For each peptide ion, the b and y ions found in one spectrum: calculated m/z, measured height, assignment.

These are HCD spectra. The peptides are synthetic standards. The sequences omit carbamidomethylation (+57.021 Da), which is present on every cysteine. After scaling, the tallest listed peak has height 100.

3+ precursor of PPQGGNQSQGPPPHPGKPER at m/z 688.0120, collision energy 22
- 175.119 | 14 [y1],
- 401.214 | 15 [y3],
- 556.304 | 35 [y10 2+],
- 584.815 | 11 [y11 2+],
- 679.316 | 32 [b7],
- 683.383 | 60 [y6],
- 690.326 | 100 [b14 2+],
- 831.411 | 25 [b17 2+],
- 841.922 | 10 [y16 2+],
- 870.432 | 13 [y17 2+],
- 944.458 | 19 [b19 2+],
- 951.428 | 27 [b10],
- 982.988 | 19 [y19 2+],
- 1014.548 | 19 [y9],
- 1168.622 | 11 [y11]

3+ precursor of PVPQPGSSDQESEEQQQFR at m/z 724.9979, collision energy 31
- 175.119 | 64 [y1],
- 197.128 | 29 [b2],
- 294.181 | 6 [b3],
- 322.187 | 73 [y2],
- 422.240 | 94 [b4],
- 450.246 | 59 [y3],
- 519.293 | 5 [b5],
- 576.314 | 5 [b6],
- 578.305 | 86 [y4],
- 663.346 | 20 [b7],
- 706.363 | 93 [y5],
- 750.378 | 10 [b8],
- 835.406 | 100 [y6],
- 865.405 | 23 [b9],
- 876.377 | 46 [y15 2+],
- 964.448 | 53 [y7],
- 988.933 | 5 [y17 2+],
- 993.464 | 21 [b10],
- 1051.480 | 86 [y8],
- 1122.506 | 21 [b11],
- 1180.523 | 27 [y9],
- 1209.538 | 5 [b12]

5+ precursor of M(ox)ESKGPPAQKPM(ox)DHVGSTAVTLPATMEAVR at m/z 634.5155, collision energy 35
- 175.119 | 35 [y1],
- 274.187 | 5 [y2],
- 277.085 | 11 [b2],
- 345.224 | 18 [y3],
- 353.681 | 3 [y6 2+],
- 364.117 | 8 [b3],
- 437.726 | 62 [y8 2+],
- 471.721 | 5 [b9 2+],
- 474.267 | 31 [y4],
- 494.268 | 6 [y9 2+],
- 522.906 | 8 [b14 3+],
- 535.769 | 5 [b10 2+],
- 549.234 | 5 [b5],
- 555.929 | 4 [b15 3+],
- 574.936 | 12 [b16 3+],
- 603.947 | 8 [b17 3+],
- 605.308 | 32 [y5],
- 637.629 | 15 [b18 3+],
- 661.308 | 25 [b19 3+],
- 694.331 | 6 [b20 3+],
- 706.355 | 55 [y6],
- 728.014 | 5 [b21 3+],
- 777.392 | 44 [y7],
- 783.856 | 10 [b14 2+],
- 814.376 | 9 [b8],
- 861.901 | 7 [b16 2+],
- 874.445 | 100 [y8],
- 942.435 | 11 [b9],
- 991.459 | 11 [b19 2+]

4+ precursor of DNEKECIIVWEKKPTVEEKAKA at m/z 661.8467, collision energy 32
- 218.150 | 37 [y2],
- 230.077 | 21 [b2],
- 289.187 | 15 [y3],
- 359.120 | 10 [b3],
- 388.648 | 21 [b6 2+],
- 417.282 | 9 [y4],
- 445.190 | 14 [b7 2+],
- 486.772 | 10 [y9 2+],
- 501.732 | 6 [b8 2+],
- 515.287 | 25 [y13 3+],
- 546.325 | 16 [y5],
- 548.310 | 23 [y14 3+],
- 550.819 | 10 [y10 2+],
- 586.005 | 8 [y15 3+],
- 614.867 | 24 [y11 2+],
- 616.257 | 12 [b5],
- 623.700 | 13 [y16 3+],
- 675.367 | 15 [y6],
- 679.388 | 32 [y12 2+],
- 762.756 | 10 [y19 3+],
- 772.428 | 100 [y13 2+],
- 776.288 | 73 [b6],
- 821.962 | 88 [y14 2+],
- 878.504 | 22 [y15 2+],
- 889.372 | 80 [b7],
- 972.536 | 65 [y9],
- 1002.456 | 24 [b8],
- 1100.631 | 13 [y10]

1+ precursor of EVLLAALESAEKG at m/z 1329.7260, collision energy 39
- 204.134 | 22 [y2],
- 229.118 | 100 [b2],
- 333.177 | 8 [y3],
- 342.202 | 79 [b3],
- 404.214 | 6 [y4],
- 455.286 | 19 [b4],
- 491.246 | 12 [y5],
- 526.324 | 21 [b5],
- 597.361 | 18 [b6],
- 620.289 | 4 [y6],
- 733.373 | 3 [y7]

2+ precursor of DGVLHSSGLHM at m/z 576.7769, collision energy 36
- 150.058 | 11 [y1],
- 173.056 | 14 [b2],
- 272.124 | 84 [b3],
- 287.117 | 100 [y2],
- 384.677 | 70 [y7 2+],
- 400.201 | 5 [y3],
- 441.219 | 31 [y8 2+],
- 457.223 | 8 [y4],
- 490.753 | 5 [y9 2+],
- 502.251 | 17 [b10 2+],
- 519.263 | 14 [y10 2+],
- 522.267 | 20 [b5],
- 544.255 | 17 [y5],
- 609.299 | 8 [b6],
- 631.287 | 49 [y6],
- 696.331 | 3 [b7],
- 753.353 | 19 [b8],
- 768.346 | 40 [y7],
- 866.437 | 31 [b9],
- 881.430 | 15 [y8],
- 980.498 | 1 [y9],
- 1003.496 | 1 [b10]

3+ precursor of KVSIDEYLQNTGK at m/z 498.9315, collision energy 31
- 147.113 | 13 [y1],
- 204.134 | 15 [y2],
- 228.171 | 5 [b2],
- 272.160 | 1 [b5 2+],
- 274.145 | 4 [y5 2+],
- 305.182 | 22 [y3],
- 315.203 | 4 [b3],
- 330.687 | 15 [y6 2+],
- 336.682 | 1 [b6 2+],
- 412.219 | 6 [y7 2+],
- 418.213 | 1 [b7 2+],
- 419.225 | 48 [y4],
- 428.287 | 11 [b4],
- 543.314 | 30 [b5],
- 547.283 | 100 [y5],
- 660.367 | 85 [y6],
- 672.356 | 80 [b6],
- 823.431 | 16 [y7],
- 835.420 | 55 [b7],
- 948.504 | 5 [b8],
- 952.473 | 2 [y8],
- 1067.500 | 2 [y9],
- 1076.562 | 1 [b9]

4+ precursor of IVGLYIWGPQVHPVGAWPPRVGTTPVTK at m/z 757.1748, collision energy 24
- 147.113 | 3 [y1],
- 213.160 | 26 [b2],
- 248.160 | 2 [y2],
- 270.181 | 30 [b3],
- 383.265 | 17 [b4],
- 546.329 | 21 [b5],
- 554.982 | 2 [y16 3+],
- 659.413 | 14 [b6],
- 682.380 | 4 [b12 2+],
- 708.729 | 21 [y20 3+],
- 727.736 | 64 [y21 3+],
- 733.909 | 2 [y14 2+],
- 789.762 | 100 [y22 3+],
- 827.457 | 46 [y23 3+],
- 827.790 | 62 [b23 3+],
- 831.970 | 9 [y16 2+],
- 845.492 | 7 [b7],
- 881.811 | 55 [y24 3+],
- 900.499 | 9 [y17 2+],
- 919.506 | 3 [y25 3+],
- 938.513 | 42 [y26 3+],
- 971.536 | 3 [y27 3+],
- 1062.589 | 4 [y20 2+],
- 1184.140 | 5 [y22 2+]

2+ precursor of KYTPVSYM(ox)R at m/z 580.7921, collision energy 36
- 175.119 | 17 [y1],
- 292.166 | 50 [b2],
- 322.154 | 1 [y2],
- 384.689 | 23 [y6 2+],
- 393.213 | 27 [b3],
- 435.213 | 5 [y7 2+],
- 485.218 | 5 [y3],
- 572.250 | 29 [y4],
- 671.318 | 18 [y5],
- 676.366 | 1 [b6],
- 768.371 | 100 [y6],
- 869.419 | 52 [y7],
- 1032.482 | 22 [y8]

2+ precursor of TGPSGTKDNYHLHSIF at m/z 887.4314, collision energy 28
- 159.076 | 6 [b2],
- 256.129 | 9 [b3],
- 343.161 | 6 [b4],
- 400.183 | 7 [b5],
- 501.230 | 9 [b6],
- 503.261 | 72 [y4],
- 579.762 | 38 [b11 2+],
- 616.345 | 14 [y5],
- 629.325 | 9 [b7],
- 636.304 | 26 [b12 2+],
- 704.834 | 78 [b13 2+],
- 716.354 | 9 [y12 2+],
- 744.352 | 15 [b8],
- 748.350 | 100 [b14 2+],
- 753.404 | 15 [y6],
- 804.892 | 39 [b15 2+],
- 808.397 | 45 [y14 2+],
- 836.908 | 24 [y15 2+],
- 858.395 | 7 [b9],
- 1021.458 | 20 [b10],
- 1030.510 | 9 [y8],
- 1145.537 | 13 [y9],
- 1158.517 | 36 [b11],
- 1271.601 | 79 [b12],
- 1273.632 | 12 [y10],
- 1374.680 | 9 [y11],
- 1408.660 | 7 [b13],
- 1431.702 | 10 [y12],
- 1518.734 | 9 [y13]

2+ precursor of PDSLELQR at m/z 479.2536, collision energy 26
- 175.119 | 10 [y1],
- 213.087 | 51 [b2],
- 300.119 | 24 [b3],
- 303.178 | 9 [y2],
- 329.698 | 1 [y5 2+],
- 413.203 | 5 [b4],
- 416.262 | 24 [y3],
- 542.246 | 7 [b5],
- 545.304 | 51 [y4],
- 655.330 | 2 [b6],
- 658.388 | 24 [y5],
- 745.420 | 100 [y6],
- 783.388 | 1 [b7],
- 860.447 | 90 [y7]

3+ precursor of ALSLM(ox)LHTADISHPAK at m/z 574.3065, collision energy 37
- 147.113 | 28 [y1],
- 185.128 | 37 [b2],
- 218.150 | 16 [y2],
- 270.150 | 1 [y5 2+],
- 272.160 | 5 [b3],
- 315.203 | 100 [y3],
- 452.262 | 7 [y4],
- 532.280 | 1 [b5],
- 538.778 | 15 [y10 2+],
- 539.294 | 17 [y5],
- 595.320 | 4 [y11 2+],
- 652.378 | 12 [y6],
- 668.838 | 10 [y12 2+],
- 725.380 | 5 [y13 2+],
- 752.385 | 4 [b14 2+],
- 767.405 | 9 [y7],
- 768.896 | 15 [y14 2+],
- 825.438 | 1 [y15 2+],
- 838.442 | 17 [y8],
- 939.489 | 28 [y9],
- 1076.548 | 18 [y10],
- 1189.632 | 6 [y11]

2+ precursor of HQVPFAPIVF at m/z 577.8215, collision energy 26
- 166.086 | 21 [y1],
- 265.155 | 33 [y2],
- 266.125 | 3 [b2],
- 340.679 | 12 [b6 2+],
- 365.193 | 12 [b3],
- 378.239 | 1 [y3],
- 389.206 | 82 [b7 2+],
- 445.748 | 26 [b8 2+],
- 475.292 | 16 [y4],
- 495.282 | 9 [b9 2+],
- 546.329 | 1 [y5],
- 609.314 | 6 [b5],
- 680.352 | 85 [b6],
- 777.404 | 1 [b7],
- 790.450 | 2 [y7],
- 890.488 | 100 [b8],
- 989.557 | 20 [b9]

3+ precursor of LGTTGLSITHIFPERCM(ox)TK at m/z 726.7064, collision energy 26
- 147.113 | 9 [y1],
- 171.113 | 7 [b2],
- 248.160 | 3 [y2],
- 272.160 | 33 [b3],
- 373.208 | 19 [b4],
- 430.230 | 7 [b5],
- 469.215 | 3 [y7 2+],
- 542.749 | 5 [y8 2+],
- 543.314 | 7 [b6],
- 547.814 | 5 [b11 2+],
- 630.346 | 9 [b7],
- 667.821 | 11 [y10 2+],
- 711.328 | 5 [y5],
- 718.345 | 41 [y11 2+],
- 774.887 | 21 [y12 2+],
- 818.403 | 80 [y13 2+],
- 874.945 | 31 [y14 2+],
- 903.456 | 100 [y15 2+],
- 937.423 | 17 [y7],
- 953.979 | 43 [y16 2+],
- 1084.491 | 15 [y8],
- 1197.575 | 6 [y9]